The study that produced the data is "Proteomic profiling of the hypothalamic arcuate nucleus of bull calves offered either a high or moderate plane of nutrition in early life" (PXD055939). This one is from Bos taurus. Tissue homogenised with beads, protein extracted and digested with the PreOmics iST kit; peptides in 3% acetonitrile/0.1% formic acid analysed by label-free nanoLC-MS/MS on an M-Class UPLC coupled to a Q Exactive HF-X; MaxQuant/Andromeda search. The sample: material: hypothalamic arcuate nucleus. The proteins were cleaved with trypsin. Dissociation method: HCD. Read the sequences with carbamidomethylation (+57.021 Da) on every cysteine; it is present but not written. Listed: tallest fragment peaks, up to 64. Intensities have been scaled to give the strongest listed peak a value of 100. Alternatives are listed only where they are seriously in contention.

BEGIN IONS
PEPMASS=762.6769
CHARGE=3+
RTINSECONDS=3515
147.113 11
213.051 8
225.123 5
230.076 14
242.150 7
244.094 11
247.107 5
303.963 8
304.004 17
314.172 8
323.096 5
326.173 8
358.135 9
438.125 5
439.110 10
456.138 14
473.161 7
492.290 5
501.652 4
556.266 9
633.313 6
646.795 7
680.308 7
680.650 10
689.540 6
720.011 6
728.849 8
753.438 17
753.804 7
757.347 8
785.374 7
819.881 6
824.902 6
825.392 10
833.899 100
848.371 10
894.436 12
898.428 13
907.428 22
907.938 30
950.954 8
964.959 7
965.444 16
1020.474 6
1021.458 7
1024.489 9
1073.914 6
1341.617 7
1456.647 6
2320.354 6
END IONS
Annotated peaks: 147.113: y1 | 633.313: y5 | 898.428: y7 | 1341.617: y11 | 1456.647: y12 | 785.374: y13^2+ | 833.899: y14^2+ | 907.428: y15^2+ | 964.959: y16^2+ | 230.076: b2 | 358.135: b3 | 473.161: b4 | 824.902: y14-18^2+ | 825.392: y14-17^2+ | 1020.474: y17-17^2+ | 213.051: b2-17 | 456.138: b4-17 | 244.094: int QD | 326.173: int PLD
Plausible peptides:
  DNQDFPLDENSLHQEEVEK, probability 0.99
Precursor error: +0.2 ppm | Cleavages seen: 10 of 18 | From protein: Oxidation resistance protein 1 (OXR1, A5PKL1) | Residues: 448-466 | Neutral mass: 2285.009 Da | Order not shown by the fragments: D1-N2, E9-L12, H13-Q14, E15-E18